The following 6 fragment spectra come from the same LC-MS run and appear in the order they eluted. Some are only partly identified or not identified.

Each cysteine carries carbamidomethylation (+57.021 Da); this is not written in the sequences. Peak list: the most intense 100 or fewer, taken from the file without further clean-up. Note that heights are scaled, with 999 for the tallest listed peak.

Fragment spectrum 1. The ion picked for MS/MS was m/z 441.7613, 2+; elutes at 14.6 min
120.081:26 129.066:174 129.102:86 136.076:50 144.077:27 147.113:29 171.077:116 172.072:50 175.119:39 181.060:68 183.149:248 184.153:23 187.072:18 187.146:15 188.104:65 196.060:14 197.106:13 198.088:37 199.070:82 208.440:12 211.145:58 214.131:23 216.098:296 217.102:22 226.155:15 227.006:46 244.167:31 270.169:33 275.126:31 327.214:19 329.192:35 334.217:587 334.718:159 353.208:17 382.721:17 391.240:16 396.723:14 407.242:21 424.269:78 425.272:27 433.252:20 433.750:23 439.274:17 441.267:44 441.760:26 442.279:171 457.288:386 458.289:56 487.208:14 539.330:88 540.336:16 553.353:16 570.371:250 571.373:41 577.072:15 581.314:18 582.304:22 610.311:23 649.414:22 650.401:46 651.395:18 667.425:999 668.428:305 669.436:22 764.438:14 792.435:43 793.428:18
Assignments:
- y1-H2O, 129.102
- y1, 147.113
- int(PI-CO), 183.149
- int(PI-CO) isotope, 184.153
- a2, 188.104
- b2-H2O, 198.088
- b2-NH3, 199.070
- int(PI), 211.145
- int(GR), 214.131
- b2, 216.098
- b2 isotope, 217.102
- y2-H2O, 226.155
- y2, 244.167
- int(IGR), 327.214
- y6++, 334.217
- y6++ isotope, 334.718
- y7-NH3++, 382.721
- y7++, 391.240
- int(PIGR), 424.269
- int(PIGR) isotope, 425.272
- precursor-NH3++, 433.252
- precursor++, 441.760
- y4, 457.288
- y4 isotope, 458.289
- y5, 570.371
- y5 isotope, 571.373
- y6-NH3, 650.401
- y6, 667.425
- y6 isotope, 668.428
- y6 2nd isotope, 669.436
- y7-NH3, 764.438
Possible sequences:
1) TNPIGRPK (0.99)
Intensity explained: 75%
Cleavages seen: 6 of 7

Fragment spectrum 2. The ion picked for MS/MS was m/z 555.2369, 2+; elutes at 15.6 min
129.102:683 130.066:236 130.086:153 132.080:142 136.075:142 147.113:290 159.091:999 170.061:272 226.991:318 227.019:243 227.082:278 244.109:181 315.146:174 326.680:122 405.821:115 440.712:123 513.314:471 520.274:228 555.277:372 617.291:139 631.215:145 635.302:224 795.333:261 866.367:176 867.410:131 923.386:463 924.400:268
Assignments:
- y1-H2O, 129.102
- y1-NH3, 130.086
- y1, 147.113
- imm. W, 159.091
- b2, 244.109
- b3, 315.146
- y6, 520.274
- y7-H2O, 617.291
- y7, 635.302
- y8, 795.333
- y9, 866.367
- y10, 923.386
Possible sequences:
1) WGACDGGTGTK (0.99)
Intensity explained: 54%
Cleavages seen: 6 of 10

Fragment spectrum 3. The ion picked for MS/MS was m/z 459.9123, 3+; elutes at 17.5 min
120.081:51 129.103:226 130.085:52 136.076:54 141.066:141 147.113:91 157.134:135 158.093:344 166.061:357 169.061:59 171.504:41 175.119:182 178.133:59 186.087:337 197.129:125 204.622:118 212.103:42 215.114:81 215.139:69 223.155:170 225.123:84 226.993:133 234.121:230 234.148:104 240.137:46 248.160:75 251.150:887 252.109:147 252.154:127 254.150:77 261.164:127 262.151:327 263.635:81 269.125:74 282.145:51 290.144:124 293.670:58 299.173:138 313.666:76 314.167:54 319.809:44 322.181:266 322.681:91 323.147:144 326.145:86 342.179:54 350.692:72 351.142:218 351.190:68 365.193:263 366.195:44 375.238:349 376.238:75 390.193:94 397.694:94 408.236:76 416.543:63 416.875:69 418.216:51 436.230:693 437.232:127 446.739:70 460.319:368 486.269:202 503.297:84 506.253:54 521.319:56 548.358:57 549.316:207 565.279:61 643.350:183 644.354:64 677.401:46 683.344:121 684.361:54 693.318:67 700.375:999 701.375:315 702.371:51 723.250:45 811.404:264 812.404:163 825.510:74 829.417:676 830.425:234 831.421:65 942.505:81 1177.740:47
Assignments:
- int(GT(-h2o)), 141.066
- y1-NH3, 158.093
- y1, 175.119
- int(NA), 186.087
- int(T(-h2o)Q), 212.103
- a2, 223.155
- b2, 251.150
- int(HN), 252.109
- b2 isotope, 252.154
- y2, 262.151
- int(GT(-h2o)Q), 269.125
- y5++, 293.670
- int(NAI), 299.173
- y6-NH3++, 313.666
- y6-NH3++ isotope, 314.167
- y6++, 322.181
- y6++ isotope, 322.681
- int(HNA), 323.147
- int(GGT(-h2o)Q), 326.145
- y7-NH3++, 342.179
- y7++, 350.692
- b3, 365.193
- b3 isotope, 366.195
- y3, 375.238
- y3 isotope, 376.238
- a4, 408.236
- b4-H2O, 418.216
- b4, 436.230
- b4 isotope, 437.232
- y4-NH3, 486.269
- y4, 503.297
- a5, 521.319
- b5, 549.316
- y6, 643.350
- y6 isotope, 644.354
- y7-NH3, 683.344
- y7, 700.375
- y7 isotope, 701.375
- y8-H2O, 811.404
- y8-H2O isotope, 812.404
- y8, 829.417
- y8 isotope, 830.425
- y8 2nd isotope, 831.421
- y9, 942.505
Possible sequences:
1) LHNAIEGGT(-h2o)QLSR (0.90)
Intensity explained: 68%
Cleavages seen: 11 of 12

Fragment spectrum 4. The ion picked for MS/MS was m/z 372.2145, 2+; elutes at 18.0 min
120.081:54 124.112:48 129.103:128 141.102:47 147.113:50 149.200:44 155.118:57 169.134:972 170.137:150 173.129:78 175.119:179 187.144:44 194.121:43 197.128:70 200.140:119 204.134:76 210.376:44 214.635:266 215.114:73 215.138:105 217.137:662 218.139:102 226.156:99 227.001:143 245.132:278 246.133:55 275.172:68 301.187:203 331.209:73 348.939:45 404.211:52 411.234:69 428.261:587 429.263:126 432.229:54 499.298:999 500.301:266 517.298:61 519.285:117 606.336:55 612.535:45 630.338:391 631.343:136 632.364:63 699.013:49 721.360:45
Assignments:
- int(PV-CO), 169.134
- int(PV-CO) isotope, 170.137
- y1, 175.119
- int(PV), 197.128
- y4++, 214.635
- y2-NH3, 215.114
- y4++ isotope, 215.138
- a2, 217.137
- a2 isotope, 218.139
- b2, 245.132
- b2 isotope, 246.133
- y3, 331.209
- y4-NH3, 411.234
- y4, 428.261
- y4 isotope, 429.263
- y5, 499.298
- y5 isotope, 500.301
- y6, 630.338
- y6 isotope, 631.343
Possible sequences:
1) LMAPVGR (0.99)
Intensity explained: 74%
Cleavages seen: 5 of 6

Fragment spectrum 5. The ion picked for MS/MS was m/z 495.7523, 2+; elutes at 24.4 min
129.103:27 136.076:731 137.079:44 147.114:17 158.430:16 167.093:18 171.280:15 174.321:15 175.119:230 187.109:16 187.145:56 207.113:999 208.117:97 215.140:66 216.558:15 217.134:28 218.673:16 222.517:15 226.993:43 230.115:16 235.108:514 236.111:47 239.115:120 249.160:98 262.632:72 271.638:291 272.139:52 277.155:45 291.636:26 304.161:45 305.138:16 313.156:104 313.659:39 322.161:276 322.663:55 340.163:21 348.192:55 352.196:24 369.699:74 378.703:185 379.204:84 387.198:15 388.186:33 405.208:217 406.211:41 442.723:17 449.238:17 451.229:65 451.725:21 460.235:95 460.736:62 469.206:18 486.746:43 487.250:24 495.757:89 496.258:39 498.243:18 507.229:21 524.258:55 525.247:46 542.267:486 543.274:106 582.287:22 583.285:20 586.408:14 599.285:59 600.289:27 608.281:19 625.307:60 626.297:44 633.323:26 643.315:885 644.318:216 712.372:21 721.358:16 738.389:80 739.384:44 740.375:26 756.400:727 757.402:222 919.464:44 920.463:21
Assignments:
- imm. Y, 136.076
- imm. Y isotope, 137.079
- y1, 175.119
- int(LT-CO), 187.145
- a2, 207.113
- a2 isotope, 208.117
- int(LT), 215.140
- b2, 235.108
- b2 isotope, 236.111
- int(TH), 239.115
- int(YL-CO), 249.160
- y4-H2O++, 262.632
- y4++, 271.638
- y4++ isotope, 272.139
- int(YL), 277.155
- y2, 304.161
- y5-H2O++, 313.156
- y5-H2O++ isotope, 313.659
- y5++, 322.161
- y5++ isotope, 322.663
- int(THT), 340.163
- b3, 348.192
- int(LTH), 352.196
- y6-H2O++, 369.699
- y6++, 378.703
- y6++ isotope, 379.204
- y3-H2O, 387.198
- y3-NH3, 388.186
- y3, 405.208
- y3 isotope, 406.211
- b4, 449.238
- y7-H2O++, 451.229
- y7-NH3++, 451.725
- y7++, 460.235
- y7++ isotope, 460.736
- int(THTE), 469.206
- precursor-H2O++, 486.746
- precursor-H2O++ isotope, 487.250
- precursor++, 495.757
- precursor++ isotope, 496.258
- y4-H2O, 524.258
- y4, 542.267
- y4 isotope, 543.274
- y5-H2O, 625.307
- y5, 643.315
- y5 isotope, 644.318
- y6-H2O, 738.389
- y6, 756.400
- y6 isotope, 757.402
- y7, 919.464
- y7 isotope, 920.463
Possible sequences:
1) AYLTHTER (0.99)
Intensity explained: 92%
Cleavages seen: 7 of 7

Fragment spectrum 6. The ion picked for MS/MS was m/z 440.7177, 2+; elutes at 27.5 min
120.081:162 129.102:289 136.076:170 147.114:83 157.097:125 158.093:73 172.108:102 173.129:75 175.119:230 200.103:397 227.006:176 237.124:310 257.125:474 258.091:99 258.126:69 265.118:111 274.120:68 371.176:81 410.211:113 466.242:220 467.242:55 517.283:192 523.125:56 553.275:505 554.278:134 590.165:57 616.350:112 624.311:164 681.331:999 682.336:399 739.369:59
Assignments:
- y1-H2O, 129.102
- y1, 147.114
- a3, 172.108
- b3, 200.103
- b4, 257.125
- b4 isotope, 258.126
- y4, 553.275
- y4 isotope, 554.278
- y5, 624.311
- y6, 681.331
- y6 isotope, 682.336
Possible sequences:
1) AAGGAT(ph)PKK (0.65)

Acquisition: Sample source (organism): Homo sapiens. Proteins were digested with trypsin. How were the spectra acquired? On Orbitrap Exploris 480, using HCD.